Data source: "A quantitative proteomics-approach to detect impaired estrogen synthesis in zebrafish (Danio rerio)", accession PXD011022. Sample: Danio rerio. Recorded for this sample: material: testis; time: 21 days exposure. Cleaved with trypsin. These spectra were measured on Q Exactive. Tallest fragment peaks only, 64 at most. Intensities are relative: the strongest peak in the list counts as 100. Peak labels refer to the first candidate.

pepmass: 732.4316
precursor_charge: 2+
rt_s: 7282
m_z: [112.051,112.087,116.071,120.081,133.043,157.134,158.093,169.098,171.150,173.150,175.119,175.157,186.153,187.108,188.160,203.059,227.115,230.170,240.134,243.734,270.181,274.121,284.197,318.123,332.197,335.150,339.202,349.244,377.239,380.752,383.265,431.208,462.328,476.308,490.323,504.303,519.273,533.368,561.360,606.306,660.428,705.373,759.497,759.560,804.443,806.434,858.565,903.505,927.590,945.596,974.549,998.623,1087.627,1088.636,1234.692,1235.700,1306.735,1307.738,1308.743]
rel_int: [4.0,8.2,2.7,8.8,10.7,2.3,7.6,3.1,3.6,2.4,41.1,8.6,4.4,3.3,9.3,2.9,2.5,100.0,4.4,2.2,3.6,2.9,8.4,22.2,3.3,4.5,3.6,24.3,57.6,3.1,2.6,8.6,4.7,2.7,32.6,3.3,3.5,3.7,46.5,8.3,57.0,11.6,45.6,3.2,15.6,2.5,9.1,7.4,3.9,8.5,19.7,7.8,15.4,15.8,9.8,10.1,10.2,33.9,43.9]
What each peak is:
175.119 → y1
335.150 → y2
519.273 → y4
606.306 → y5
705.373 → y6
804.443 → y7
903.505 → y8
974.549 → y9
1087.627 → y10
377.239 → b1
490.323 → b2
561.360 → b3
660.428 → b4
759.497 → b5
858.565 → b6
945.596 → b7
158.093 → y1-NH3
318.123 → y2-NH3
431.208 → y3-NH3
927.590 → b7-H2O
998.623 → b8-H2O
349.244 → a1
462.328 → a2
533.368 → a3
169.098 → int VS-H2O
187.108 → int VS
270.181 → int AVV
274.121 → int LC(cam)
284.197 → int LAV
383.265 → int LAVV
112.087 → imm. R-NH3
120.081 → imm. F
133.043 → imm. C(cam)
230.170 → tag ion
1088.636 → y10 M+1
Assignment: (tmt)-FLAVVVSALC(cam)R
Posterior probability: 0.99
Formula: C64[13C]4H115N16[15N]O16S
Theoretical neutral mass: 1462.8533 Da
Error: -3.2 ppm
Matched intensity: 78%
Backbone bonds with an ion: 9 of 10
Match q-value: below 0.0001
Precursor neutral mass: 1462.849 Da
Stretches of unproven order: A8-L9